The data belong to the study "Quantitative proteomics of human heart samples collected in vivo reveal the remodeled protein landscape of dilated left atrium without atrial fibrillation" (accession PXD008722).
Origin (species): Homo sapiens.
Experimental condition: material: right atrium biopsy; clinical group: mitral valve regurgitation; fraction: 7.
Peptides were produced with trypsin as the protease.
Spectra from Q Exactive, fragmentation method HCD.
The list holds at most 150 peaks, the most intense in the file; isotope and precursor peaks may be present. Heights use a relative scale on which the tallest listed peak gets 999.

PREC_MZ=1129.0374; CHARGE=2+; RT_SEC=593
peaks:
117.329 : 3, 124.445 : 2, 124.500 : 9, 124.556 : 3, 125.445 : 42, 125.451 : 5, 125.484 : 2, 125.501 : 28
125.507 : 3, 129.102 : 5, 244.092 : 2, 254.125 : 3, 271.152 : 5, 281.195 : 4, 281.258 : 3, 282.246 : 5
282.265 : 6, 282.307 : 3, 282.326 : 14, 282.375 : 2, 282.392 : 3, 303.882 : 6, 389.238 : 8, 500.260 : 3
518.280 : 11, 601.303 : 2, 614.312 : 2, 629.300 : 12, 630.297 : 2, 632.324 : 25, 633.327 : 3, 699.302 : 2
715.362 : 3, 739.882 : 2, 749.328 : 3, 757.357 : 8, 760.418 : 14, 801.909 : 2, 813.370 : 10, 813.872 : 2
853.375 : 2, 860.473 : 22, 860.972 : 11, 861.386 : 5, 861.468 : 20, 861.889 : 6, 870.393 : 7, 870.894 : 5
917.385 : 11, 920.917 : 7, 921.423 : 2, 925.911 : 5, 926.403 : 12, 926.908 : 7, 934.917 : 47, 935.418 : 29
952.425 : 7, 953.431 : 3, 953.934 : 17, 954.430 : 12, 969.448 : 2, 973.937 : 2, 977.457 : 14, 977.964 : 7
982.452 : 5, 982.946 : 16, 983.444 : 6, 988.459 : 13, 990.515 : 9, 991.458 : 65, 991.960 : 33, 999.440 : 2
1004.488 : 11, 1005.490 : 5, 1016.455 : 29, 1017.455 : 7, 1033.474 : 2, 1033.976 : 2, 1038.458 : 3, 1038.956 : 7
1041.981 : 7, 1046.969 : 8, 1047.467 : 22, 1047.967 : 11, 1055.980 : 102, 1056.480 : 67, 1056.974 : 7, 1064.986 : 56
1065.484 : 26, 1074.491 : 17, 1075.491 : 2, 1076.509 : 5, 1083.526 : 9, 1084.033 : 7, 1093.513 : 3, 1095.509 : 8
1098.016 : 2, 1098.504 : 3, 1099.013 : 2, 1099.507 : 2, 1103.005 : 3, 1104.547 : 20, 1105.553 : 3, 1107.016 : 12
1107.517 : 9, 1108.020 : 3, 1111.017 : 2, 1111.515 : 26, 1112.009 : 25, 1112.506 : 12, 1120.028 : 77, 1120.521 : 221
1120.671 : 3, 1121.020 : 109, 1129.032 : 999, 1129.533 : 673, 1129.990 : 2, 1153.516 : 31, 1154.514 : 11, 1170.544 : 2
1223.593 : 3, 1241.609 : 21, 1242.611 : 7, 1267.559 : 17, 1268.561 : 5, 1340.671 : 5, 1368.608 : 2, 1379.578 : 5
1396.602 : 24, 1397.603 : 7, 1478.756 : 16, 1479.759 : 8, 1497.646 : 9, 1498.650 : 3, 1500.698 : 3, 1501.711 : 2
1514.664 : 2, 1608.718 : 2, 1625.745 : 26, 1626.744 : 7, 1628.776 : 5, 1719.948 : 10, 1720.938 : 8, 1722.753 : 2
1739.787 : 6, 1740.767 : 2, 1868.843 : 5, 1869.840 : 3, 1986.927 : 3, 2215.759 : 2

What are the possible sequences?
NRTQEQC[Carbamidomethyl]VHNETKNELEK
P(correct): 0.99
Also possible: none

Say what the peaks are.
  389.238 y3
  518.280 y4
  632.324 y5
  760.418 y6
  990.515 y8
  1104.547 y9
  1241.609 y10
  1340.671 y11
  1500.698 y12
  1628.776 y13
  1986.927 y16
  271.152 b2
  500.260 b4
  629.300 b5
  757.357 b6
  917.385 b7
  1016.455 b8
  1153.516 b9
  1267.559 b10
  1396.602 b11
  1497.646 b12
  749.328 b12²⁺
  1625.745 b13
  813.370 b13²⁺
  1739.787 b14
  870.393 b14²⁺
  1868.843 b15
  934.917 b15²⁺
  991.458 b16²⁺
  1055.980 b17²⁺
  129.102 y1-H2O
  614.312 y5-H2O
  1223.593 y10-H2O
  1740.767 y14-NH3
  254.125 b2-NH3
  999.440 b8-NH3
  1379.578 b11-NH3
  1608.718 b13-NH3
  1722.753 b14-NH3
  861.386 b14-H2O²⁺
  861.889 b14-NH3²⁺
  925.911 b15-H2O²⁺
  926.403 b15-NH3²⁺
  982.452 b16-H2O²⁺
  982.946 b16-NH3²⁺
  1046.969 b17-H2O²⁺
  1047.467 b17-NH3²⁺
  601.303 a5
  988.459 a8
  1368.608 a11
  1120.028 parent-H2O²⁺
  1120.521 parent-NH3²⁺
  1129.032 parent²⁺
  244.092 internal NE
  633.327 y5 isotope
  813.872 b13²⁺ isotope
  870.894 b14²⁺ isotope
  926.908 b15-NH3²⁺ isotope
  935.418 b15²⁺ isotope
  983.444 b16-NH3²⁺ isotope
  991.960 b16²⁺ isotope
  1017.455 b8 isotope
  1047.967 b17-NH3²⁺ isotope
  1056.480 b17²⁺ isotope
  1056.974 b17²⁺ 2nd isotope
  1105.553 y9 isotope
  1121.020 parent-NH3²⁺ isotope
  1129.533 parent²⁺ isotope
  1154.514 b9 isotope
  1242.611 y10 isotope
  1268.561 b10 isotope
  1397.603 b11 isotope
  1498.650 b12 isotope
  1501.711 y12 isotope
  1626.744 b13 isotope
  1869.840 b15 isotope

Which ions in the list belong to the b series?
b2, b4, b5, b6, b7, b8, b9, b10, b11, b12, b13, b14, b15, b16 and b17.

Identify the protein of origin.
Dynamin-like GTPase OPA1, mitochondrial (OPA1, O60313), residues 780 to 797.